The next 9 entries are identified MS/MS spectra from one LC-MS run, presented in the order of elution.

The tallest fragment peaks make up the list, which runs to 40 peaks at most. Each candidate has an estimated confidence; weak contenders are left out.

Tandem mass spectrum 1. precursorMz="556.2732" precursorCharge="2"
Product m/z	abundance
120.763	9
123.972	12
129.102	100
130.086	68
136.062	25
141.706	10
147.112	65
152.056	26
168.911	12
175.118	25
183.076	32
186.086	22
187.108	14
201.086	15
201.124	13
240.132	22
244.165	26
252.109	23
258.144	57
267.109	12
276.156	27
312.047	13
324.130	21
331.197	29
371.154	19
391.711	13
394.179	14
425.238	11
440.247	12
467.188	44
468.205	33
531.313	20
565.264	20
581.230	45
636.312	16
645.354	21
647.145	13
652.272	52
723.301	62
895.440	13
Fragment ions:
y1-H2O+: 129.102
y1-NH3+: 130.086
y1+: 147.112
b2-H2O+: 183.076
internal NA: 186.086
b2+: 201.086
internal HN: 252.109
y2-H2O+: 258.144
internal EH: 267.109
y2+: 276.156
y7++: 391.711
b4+: 467.188
y5+: 531.313
b5+: 581.230
y6+: 645.354
b6+: 652.272
b7+: 723.301
Peptide call: [Acetyl]-SAEHNAALEK (firm)

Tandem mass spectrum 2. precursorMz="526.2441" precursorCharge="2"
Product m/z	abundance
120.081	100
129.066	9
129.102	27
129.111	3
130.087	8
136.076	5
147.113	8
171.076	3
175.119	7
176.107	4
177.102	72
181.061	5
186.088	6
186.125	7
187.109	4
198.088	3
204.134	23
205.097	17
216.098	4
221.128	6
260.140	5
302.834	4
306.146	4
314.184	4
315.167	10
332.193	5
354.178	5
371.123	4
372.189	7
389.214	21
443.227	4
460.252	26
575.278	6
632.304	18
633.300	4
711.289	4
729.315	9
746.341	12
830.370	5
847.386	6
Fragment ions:
immonium F: 120.081
internal AG: 129.066
y1-H2O+: 129.102
y1-NH3+: 130.087
y1+: 147.113
a2+: 177.102
internal GQ: 186.088
y2-H2O+: 186.125
y2-NH3+: 187.109
internal TN-H2O: 198.088
y2+: 204.134
b2+: 205.097
internal TN: 216.098
b3+: 306.146
y3-H2O+: 314.184
y3-NH3+: 315.167
y3+: 332.193
y4-NH3+: 372.189
y4+: 389.214
y5-NH3+: 443.227
y5+: 460.252
y6+: 575.278
y7+: 632.304
y8-NH3+: 729.315
y8+: 746.341
y9-NH3+: 830.370
y9+: 847.386
Peptide call: GFTNGDAGQGK (firm)

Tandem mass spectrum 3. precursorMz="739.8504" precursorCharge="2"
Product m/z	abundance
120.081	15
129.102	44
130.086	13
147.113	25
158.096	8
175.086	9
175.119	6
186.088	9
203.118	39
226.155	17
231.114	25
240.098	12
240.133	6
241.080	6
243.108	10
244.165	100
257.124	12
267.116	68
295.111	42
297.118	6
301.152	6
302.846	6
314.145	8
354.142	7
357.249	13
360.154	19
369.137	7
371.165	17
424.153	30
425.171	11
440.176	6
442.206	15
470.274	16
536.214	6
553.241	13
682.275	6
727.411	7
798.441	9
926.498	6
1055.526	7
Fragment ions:
immonium F: 120.081
y1-H2O+: 129.102
y1-NH3+: 130.086
y1+: 147.113
internal AN: 186.088
y2-H2O+: 226.155
b2-CH4SO+: 231.114
internal NQ: 243.108
y2+: 244.165
internal QQ: 257.124
a2+: 267.116
b2+: 295.111
internal QAN: 314.145
y3+: 357.249
b3-CH4SO+: 360.154
internal NQQ: 371.165
b3+: 424.153
internal QANQ: 442.206
y6+: 727.411
y7+: 798.441
y8+: 926.498
Peptide call: M[Oxidation]FEEQANQQIPK (firm)

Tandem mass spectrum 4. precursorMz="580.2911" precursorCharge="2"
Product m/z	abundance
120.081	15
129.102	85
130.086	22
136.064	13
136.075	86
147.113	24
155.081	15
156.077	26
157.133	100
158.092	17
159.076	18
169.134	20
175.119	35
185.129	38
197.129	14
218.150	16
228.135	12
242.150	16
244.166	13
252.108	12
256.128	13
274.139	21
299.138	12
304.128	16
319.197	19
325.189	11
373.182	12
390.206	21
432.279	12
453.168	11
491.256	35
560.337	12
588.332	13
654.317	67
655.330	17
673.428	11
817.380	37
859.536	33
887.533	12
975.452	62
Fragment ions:
immonium Y: 136.075
a2+: 157.133
y1-NH3+: 158.092
internal GT: 159.076
y1+: 175.119
b2+: 185.129
b3+: 242.150
b4-H2O+: 325.189
y4-NH3+: 373.182
y4+: 390.206
y5+: 491.256
y6+: 654.317
y7+: 817.380
y9+: 975.452
Peptide call: ALGTYYTTGGR (firm)

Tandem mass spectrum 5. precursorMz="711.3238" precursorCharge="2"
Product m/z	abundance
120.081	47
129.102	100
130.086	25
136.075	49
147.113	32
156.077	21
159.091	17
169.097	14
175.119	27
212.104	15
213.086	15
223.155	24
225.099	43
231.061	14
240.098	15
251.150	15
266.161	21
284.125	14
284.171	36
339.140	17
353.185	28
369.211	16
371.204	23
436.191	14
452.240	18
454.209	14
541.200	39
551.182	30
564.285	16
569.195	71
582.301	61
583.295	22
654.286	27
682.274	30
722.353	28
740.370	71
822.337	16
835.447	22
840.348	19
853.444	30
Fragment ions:
y1-H2O+: 129.102
y1-NH3+: 130.086
y1+: 147.113
internal PN: 212.104
internal HI-CO: 223.155
internal SH: 225.099
b2+: 231.061
internal HI: 251.150
y2-H2O+: 266.161
y2+: 284.171
internal NSH: 339.140
internal IGTP: 369.211
y3+: 371.204
internal PNSH: 436.191
a6+: 541.200
b6-H2O+: 551.182
y5-H2O+: 564.285
b6+: 569.195
y5+: 582.301
a7+: 654.286
b7+: 682.274
y7-H2O+: 722.353
y7+: 740.370
b9-H2O+: 822.337
y8-H2O+: 835.447
b9+: 840.348
y8+: 853.444
Peptide call: DDGGSHIGTPNSHK (firm)

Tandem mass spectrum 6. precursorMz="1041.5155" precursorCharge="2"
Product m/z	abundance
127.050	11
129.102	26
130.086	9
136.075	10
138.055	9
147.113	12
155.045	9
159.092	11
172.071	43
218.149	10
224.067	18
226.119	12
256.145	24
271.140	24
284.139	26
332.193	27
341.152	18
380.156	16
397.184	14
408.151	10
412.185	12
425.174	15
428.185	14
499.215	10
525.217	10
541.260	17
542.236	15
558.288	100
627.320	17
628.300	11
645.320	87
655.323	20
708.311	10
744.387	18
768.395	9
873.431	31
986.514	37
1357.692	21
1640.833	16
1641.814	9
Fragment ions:
y1-H2O+: 129.102
y1-NH3+: 130.086
y1+: 147.113
b2-NH3+: 155.045
immonium W: 159.092
b2+: 172.071
y2+: 218.149
internal PW-CO: 256.145
b3+: 271.140
internal PW: 284.139
y3+: 332.193
internal PENA: 412.185
b5-NH3+: 425.174
y5-NH3+: 541.260
internal PWGSN: 542.236
y5+: 558.288
y6+: 645.320
internal PWGSNI: 655.323
b7-NH3+: 708.311
y7+: 744.387
y8+: 873.431
y9+: 986.514
y13+: 1357.692
y15+: 1640.833
Peptide call: GNVGNPWGSNIIEVSPENAK (firm)

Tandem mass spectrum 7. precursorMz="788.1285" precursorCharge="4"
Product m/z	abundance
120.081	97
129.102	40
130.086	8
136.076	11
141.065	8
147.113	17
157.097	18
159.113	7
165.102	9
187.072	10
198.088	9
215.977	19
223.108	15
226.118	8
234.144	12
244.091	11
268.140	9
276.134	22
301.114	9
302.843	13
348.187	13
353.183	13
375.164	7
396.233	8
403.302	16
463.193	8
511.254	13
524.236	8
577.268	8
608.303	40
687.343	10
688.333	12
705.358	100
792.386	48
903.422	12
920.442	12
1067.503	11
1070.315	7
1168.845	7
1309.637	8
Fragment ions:
immonium F: 120.081
y1-H2O+: 129.102
y1-NH3+: 130.086
immonium Y: 136.076
y1+: 147.113
b4+++: 165.102
internal EG: 187.072
y2+: 234.144
internal EGG: 244.091
b2+: 268.140
internal FQ: 276.134
internal GGEG: 301.114
y3+: 348.187
y6++: 353.183
internal PYN: 375.164
b3+: 396.233
y4+: 511.254
y5+: 608.303
y6-H2O+: 687.343
y6-NH3+: 688.333
y6+: 705.358
y7+: 792.386
y8-NH3+: 903.422
y8+: 920.442
y9+: 1067.503
Peptide call: [Gln->pyro-Glu]-QRKPGIEGGNAAFDSGGEGTGLFQSPPYNSK (good)

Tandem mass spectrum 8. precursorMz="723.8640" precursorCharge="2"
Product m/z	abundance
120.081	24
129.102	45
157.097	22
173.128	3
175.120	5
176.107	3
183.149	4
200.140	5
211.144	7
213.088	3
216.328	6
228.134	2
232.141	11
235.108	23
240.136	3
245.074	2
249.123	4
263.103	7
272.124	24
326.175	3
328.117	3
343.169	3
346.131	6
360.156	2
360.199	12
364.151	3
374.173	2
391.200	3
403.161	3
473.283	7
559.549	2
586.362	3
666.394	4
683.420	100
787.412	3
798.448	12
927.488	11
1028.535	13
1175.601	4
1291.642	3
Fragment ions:
immonium F: 120.081
a2+: 129.102
b2+: 157.097
y1+: 175.120
internal PL-CO: 183.149
internal PL: 211.144
internal DP: 213.088
y2+: 232.141
internal DF-CO: 235.108
internal FT: 249.123
internal DF: 263.103
b3+: 272.124
y3-NH3+: 343.169
y3+: 360.199
internal DFT: 364.151
y4+: 473.283
y5+: 586.362
y6-NH3+: 666.394
y6+: 683.420
y7+: 798.448
y8+: 927.488
y9+: 1028.535
y10+: 1175.601
Peptide call: GVDFTEDPLLQGR (firm)

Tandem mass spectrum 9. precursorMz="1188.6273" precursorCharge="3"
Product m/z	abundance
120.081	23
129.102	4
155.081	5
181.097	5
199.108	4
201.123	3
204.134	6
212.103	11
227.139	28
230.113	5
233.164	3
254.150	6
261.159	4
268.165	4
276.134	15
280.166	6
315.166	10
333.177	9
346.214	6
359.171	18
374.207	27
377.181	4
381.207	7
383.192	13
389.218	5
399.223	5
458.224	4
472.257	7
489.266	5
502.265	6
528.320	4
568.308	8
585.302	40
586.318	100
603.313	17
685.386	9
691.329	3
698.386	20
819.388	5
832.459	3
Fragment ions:
immonium F: 120.081
y1-H2O+: 129.102
internal PG: 155.081
internal TP-H2O: 181.097
internal TP: 199.108
internal VT: 201.123
y2+: 204.134
internal QT-H2O: 212.103
b2+: 227.139
internal QT: 230.113
internal LF-CO: 233.164
internal VPG: 254.150
internal LF: 261.159
internal PLG: 268.165
internal FQ: 276.134
y3-H2O+: 315.166
y3+: 333.177
a3+: 346.214
internal FQT-H2O: 359.171
b3+: 374.207
internal FQT: 377.181
internal PGVE: 383.192
internal LFQ: 389.218
internal VTPT: 399.223
y5+: 489.266
b4+: 502.265
internal PLGLF: 528.320
y6-H2O+: 568.308
b5-H2O+: 585.302
y6+: 586.318
b5+: 603.313
y7+: 685.386
internal PTVTYE: 691.329
b6-H2O+: 698.386
y8+: 832.459
Peptide call: [Acetyl]-ALFQTIVTPTVTYEQPLGLFINNEFVPGVEGK (good)

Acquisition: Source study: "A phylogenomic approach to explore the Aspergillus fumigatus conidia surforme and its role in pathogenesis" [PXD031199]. Sample conditions: material: conidial surface peptides (trypsin shaving); medium: potato dextrose agar. The proteins were cleaved with trypsin. Acquisition was done on Q Exactive HF.